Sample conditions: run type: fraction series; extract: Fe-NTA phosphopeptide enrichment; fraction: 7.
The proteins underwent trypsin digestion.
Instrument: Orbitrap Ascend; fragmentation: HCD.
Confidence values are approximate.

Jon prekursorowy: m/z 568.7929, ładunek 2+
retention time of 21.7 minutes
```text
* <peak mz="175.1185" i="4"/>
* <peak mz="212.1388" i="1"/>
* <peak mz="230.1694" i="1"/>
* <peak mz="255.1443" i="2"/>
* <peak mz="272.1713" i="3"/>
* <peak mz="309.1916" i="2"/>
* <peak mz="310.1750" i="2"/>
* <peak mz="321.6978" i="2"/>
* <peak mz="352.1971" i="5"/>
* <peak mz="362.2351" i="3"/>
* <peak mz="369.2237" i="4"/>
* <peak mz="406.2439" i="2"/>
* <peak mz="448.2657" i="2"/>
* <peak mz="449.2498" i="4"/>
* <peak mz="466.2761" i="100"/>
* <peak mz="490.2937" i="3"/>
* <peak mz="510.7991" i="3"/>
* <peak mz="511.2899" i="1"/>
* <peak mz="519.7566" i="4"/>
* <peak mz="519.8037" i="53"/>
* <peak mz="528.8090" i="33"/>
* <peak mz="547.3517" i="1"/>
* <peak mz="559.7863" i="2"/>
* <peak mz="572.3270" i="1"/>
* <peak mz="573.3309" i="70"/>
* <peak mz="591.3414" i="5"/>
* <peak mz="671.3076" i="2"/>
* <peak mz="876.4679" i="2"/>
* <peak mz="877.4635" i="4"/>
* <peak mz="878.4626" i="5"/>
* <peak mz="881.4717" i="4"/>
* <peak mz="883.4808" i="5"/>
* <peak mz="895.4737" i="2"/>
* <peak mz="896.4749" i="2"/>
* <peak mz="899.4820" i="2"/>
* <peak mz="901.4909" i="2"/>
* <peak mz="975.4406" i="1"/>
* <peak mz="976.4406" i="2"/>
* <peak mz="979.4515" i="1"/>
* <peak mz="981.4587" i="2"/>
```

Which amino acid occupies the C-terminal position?
Residue: arginine (R).

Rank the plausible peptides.
[TMTpro]-GQT[Phospho]PPPR
Posterior probability: 99%
Alternative assignments: nothing close

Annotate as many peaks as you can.
y(4) at 466.2761; b(3)-H3PO4 at 573.3309; precursor-H3PO4++ at 519.8037; y(3)-NH3 at 352.1971; y(3) at 369.2237; y(4)-NH3 at 449.2498; y(1) at 175.1185; y(2) at 272.1713; b(1) at 362.2351; b(2) at 490.2937; y(2)-NH3 at 255.1443; y(4)-H2O at 448.2657; b(3) at 671.3076; precursor-H2O++ at 559.7863

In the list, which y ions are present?
y1, y2, y3 and y4.

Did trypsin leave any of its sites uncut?
No, none.

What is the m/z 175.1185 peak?
The ion y(1) gives the peak at m/z 175.1185; it corresponds to the last residue (R), charge 1+.

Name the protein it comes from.
Serine/threonine-protein kinase LATS1 (LATS1, O95835), residues 253 to 259.